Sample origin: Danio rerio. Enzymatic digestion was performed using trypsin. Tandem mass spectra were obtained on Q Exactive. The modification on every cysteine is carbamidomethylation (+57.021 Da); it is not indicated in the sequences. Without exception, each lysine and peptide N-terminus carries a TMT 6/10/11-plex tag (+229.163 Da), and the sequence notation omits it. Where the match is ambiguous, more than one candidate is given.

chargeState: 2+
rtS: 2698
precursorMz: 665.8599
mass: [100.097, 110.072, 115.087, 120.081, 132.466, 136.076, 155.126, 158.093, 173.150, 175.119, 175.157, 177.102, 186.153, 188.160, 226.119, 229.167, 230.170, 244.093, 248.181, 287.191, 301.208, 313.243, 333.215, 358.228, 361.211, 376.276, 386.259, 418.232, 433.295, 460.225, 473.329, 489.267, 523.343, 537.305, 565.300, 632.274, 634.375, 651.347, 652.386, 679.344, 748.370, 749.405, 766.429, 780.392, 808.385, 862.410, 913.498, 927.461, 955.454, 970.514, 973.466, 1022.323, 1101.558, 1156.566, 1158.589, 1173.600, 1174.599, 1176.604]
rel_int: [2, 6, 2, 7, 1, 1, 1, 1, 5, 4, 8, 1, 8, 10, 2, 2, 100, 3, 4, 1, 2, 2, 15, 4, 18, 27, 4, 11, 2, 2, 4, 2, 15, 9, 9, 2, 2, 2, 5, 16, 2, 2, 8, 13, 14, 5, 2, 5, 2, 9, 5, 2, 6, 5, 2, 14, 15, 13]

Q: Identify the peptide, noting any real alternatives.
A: MGFNEFK
Posterior probability: 99%

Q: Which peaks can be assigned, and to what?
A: 120.08 -> imm F; 230.17 -> tag ion; 333.22 -> a1; 361.21 -> b1; 376.28 -> y1; 418.23 -> b2; 523.34 -> y2; 537.31 -> a3; 565.30 -> b3; 634.38 -> y3-H2O; 651.35 -> a4; 652.39 -> y3; 679.34 -> b4; 749.41 -> y4-NH3; 766.43 -> y4; 780.39 -> a5; 808.39 -> b5; 913.50 -> y5; 927.46 -> a6; 955.45 -> b6; 970.51 -> y6

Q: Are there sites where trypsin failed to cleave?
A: No, none.

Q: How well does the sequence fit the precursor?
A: Calculated m/z: 665.8651; error: -7.8 ppm.